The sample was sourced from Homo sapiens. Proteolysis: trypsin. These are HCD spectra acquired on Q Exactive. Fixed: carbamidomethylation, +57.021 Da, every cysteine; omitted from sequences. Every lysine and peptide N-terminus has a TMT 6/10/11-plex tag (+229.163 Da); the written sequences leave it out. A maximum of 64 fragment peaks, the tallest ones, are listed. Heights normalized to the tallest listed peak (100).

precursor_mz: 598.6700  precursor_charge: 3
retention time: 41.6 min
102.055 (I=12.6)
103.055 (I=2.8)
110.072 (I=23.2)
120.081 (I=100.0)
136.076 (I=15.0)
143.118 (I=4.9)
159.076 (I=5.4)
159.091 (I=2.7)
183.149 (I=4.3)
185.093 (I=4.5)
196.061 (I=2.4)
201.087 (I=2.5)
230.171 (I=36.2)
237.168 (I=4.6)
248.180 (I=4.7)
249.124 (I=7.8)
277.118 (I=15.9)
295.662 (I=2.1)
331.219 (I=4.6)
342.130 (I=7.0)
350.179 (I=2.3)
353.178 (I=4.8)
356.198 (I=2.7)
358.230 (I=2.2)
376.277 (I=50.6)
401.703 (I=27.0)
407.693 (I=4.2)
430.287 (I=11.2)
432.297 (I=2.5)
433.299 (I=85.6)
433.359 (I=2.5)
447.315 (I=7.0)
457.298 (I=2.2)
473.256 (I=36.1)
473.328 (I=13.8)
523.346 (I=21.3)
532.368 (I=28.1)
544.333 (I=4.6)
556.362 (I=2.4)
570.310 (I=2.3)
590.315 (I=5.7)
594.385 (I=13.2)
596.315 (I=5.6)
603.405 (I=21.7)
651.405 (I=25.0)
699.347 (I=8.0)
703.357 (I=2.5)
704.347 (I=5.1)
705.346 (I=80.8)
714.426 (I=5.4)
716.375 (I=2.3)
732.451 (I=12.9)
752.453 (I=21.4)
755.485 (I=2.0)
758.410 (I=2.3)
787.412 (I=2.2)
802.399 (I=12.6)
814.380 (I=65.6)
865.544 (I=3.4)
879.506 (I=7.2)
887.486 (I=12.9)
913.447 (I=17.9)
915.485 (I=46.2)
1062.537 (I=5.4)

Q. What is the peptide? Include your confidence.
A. TVCDPLFEAVGK
Probability correct: 99%

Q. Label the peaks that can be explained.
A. 376.277 y1 | 433.299 y2 | 532.368 y3 | 603.405 y4 | 732.451 y5 | 331.219 b1 | 430.287 b2 | 590.315 b3 | 705.346 b4 | 802.399 b5 | 915.485 b6 | 887.486 a6 | 201.087 internal EA | 249.124 internal FE-CO | 277.118 internal FE | 102.055 E immonium | 120.081 F immonium | 230.171 intact tag

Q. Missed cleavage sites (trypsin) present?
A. None present.

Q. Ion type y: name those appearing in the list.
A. y1, y2, y3, y4 and y5.

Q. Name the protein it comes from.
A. Caveolin-1 (CAV1, Q03135), residues 154 to 165.

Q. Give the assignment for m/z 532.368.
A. At m/z 532.368: y3, corresponding to the last 3 residues (VGK), charge 1+.